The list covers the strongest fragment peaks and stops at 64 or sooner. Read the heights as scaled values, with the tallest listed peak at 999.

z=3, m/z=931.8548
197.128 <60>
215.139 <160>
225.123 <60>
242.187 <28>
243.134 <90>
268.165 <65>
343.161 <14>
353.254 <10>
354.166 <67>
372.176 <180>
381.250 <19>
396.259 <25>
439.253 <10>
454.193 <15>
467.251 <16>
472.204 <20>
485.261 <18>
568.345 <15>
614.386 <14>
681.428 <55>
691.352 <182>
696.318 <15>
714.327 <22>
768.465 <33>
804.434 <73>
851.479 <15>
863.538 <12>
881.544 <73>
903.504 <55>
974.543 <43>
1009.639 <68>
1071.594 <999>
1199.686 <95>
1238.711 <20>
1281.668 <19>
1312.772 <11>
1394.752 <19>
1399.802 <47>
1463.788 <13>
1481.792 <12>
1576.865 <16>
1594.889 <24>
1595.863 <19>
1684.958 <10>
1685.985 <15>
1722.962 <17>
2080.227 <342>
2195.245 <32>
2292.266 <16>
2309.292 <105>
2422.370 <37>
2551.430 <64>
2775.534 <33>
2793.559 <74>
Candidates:
* EIEINDPGLKTAISLKPAVLPNTFGR 0.99
Mass error: -0.4 ppm
Matched intensity: 87%
Cleavages seen: 15 of 25
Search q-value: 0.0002
From protein: Small ribosomal subunit protein uS7 (rps7, A0A060HG35)
Organism: Nitrososphaera viennensis
Explained peaks: {"691.352": "y6", "804.434": "y7", "903.504": "y8", "974.543": "y9", "1071.594": "y10", "1199.686": "y11", "1312.772": "y12", "1399.802": "y13", "1684.958": "y16", "2080.227": "y20", "2195.245": "y21", "2309.292": "y22", "2422.370": "y23", "2551.430": "y24", "243.134": "b2", "372.176": "b3", "485.261": "b4", "714.327": "b6", "1281.668": "b12", "1394.752": "b13", "1481.792": "b14", "1722.962": "b16", "2292.266": "y22-NH3", "225.123": "b2-H2O", "354.166": "b3-H2O", "467.251": "b4-H2O", "696.318": "b6-H2O", "1463.788": "b14-H2O", "1576.865": "b15-H2O", "215.139": "a2", "2793.559": "precursor", "242.187": "internal-LK", "268.165": "internal-PGL", "343.161": "internal-IND", "381.250": "internal-PAVL", "396.259": "internal-PGLK", "472.204": "internal-EIND", "568.345": "internal-PGLKTA"}

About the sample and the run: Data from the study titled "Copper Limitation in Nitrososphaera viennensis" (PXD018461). The biological source of the sample is Nitrososphaera viennensis EN76. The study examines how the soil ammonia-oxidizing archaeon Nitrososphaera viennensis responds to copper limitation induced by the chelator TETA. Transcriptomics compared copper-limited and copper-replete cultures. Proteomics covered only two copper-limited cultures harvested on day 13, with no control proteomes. Sample conditions: strain: EN76; material: cells; treatment: copper limitation (TETA chelator); time: 13 days; extract: TRIzol protein extract. Cleavage enzyme: trypsin. Analysis was carried out on Q Exactive Plus. The peak lists were processed by MaxQuant, which moves fragments of known charge to their 1+ m/z.